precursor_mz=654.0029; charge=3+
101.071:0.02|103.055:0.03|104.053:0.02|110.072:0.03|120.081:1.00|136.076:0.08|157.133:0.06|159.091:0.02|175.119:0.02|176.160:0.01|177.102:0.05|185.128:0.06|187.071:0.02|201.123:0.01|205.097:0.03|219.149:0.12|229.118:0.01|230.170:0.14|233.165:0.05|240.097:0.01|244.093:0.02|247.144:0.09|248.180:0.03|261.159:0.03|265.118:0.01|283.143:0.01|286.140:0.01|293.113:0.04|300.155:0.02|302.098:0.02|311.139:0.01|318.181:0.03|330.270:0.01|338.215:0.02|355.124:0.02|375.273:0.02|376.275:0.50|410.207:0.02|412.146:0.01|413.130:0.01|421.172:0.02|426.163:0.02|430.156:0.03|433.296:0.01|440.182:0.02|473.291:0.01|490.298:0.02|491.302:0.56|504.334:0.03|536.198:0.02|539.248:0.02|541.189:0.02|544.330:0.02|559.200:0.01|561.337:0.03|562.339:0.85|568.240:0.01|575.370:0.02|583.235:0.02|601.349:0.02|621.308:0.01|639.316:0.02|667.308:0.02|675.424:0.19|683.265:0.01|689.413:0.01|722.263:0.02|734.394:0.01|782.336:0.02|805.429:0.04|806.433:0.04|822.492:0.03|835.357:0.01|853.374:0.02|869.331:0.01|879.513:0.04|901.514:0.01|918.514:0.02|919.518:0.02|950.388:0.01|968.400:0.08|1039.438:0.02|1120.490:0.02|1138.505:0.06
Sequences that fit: {"VFYEQDADLGFLADK[TMT6plex]": "confident"}
Modifications: a TMT 6/10/11-plex tag on K15 | Bond coverage: 13 of 14 | Protein match: Ketol-acid reductoisomerase (NADP(+)) (ilvC, A0A6P1ZGI2) | Observed mass: 1958.987 Da | Order not shown by the fragments: V1-F2
Assigned peaks:
- Imm-F, 120.081
- y(3), 562.339
- y(2), 491.302
- y(1), 376.275
- y(4), 675.424
- intact tag, 230.170
- a(2), 219.149
- b(2), 247.144
- b(8), 968.400
- Imm-Y, 136.076
- internal LA-CO, 157.133
- b(10), 1138.505
- internal LA, 185.128
- internal FL-CO, 233.165
- internal GF-CO, 177.102
- y(6), 879.513
- internal YE, 293.113
- internal FL, 261.159
- internal QDAD, 430.156
- internal GF, 205.097
- internal LGF, 318.181
- y(5), 822.492
- internal DAD, 302.098
- internal YEQ, 421.172
- b(3), 410.207
- internal DA, 187.071
- b(4), 539.248
- internal YEQD, 536.198
- y(3)-H2O, 544.330
- y(4)++, 338.215
- b(6), 782.336
- internal ADL, 300.155
- internal FYE, 440.182
- b(10)-H2O, 1120.490
- b(7), 853.374
- Imm-Q, 101.071
- internal QD, 244.093
- a(5), 639.316
- b(5), 667.308
- y(2)-H2O, 473.291
- internal FY, 311.139
- internal YE-CO, 265.118
- internal FY-CO, 283.143
- internal DL-CO, 201.123
- internal FYEQ, 568.240
- internal DLG, 286.140
- internal DL, 229.118
- b(8)-H2O, 950.388
- b(7)-H2O, 835.357

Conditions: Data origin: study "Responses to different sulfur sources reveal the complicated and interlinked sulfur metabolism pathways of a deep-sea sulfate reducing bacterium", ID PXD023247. The biological source of the sample is Oceanidesulfovibrio marinus. Conditions of this sample: run type: fraction series; strain: CS1; material: cells. Digestion enzyme: trypsin. Fragment spectra were generated by HCD and measured on Q Exactive Plus.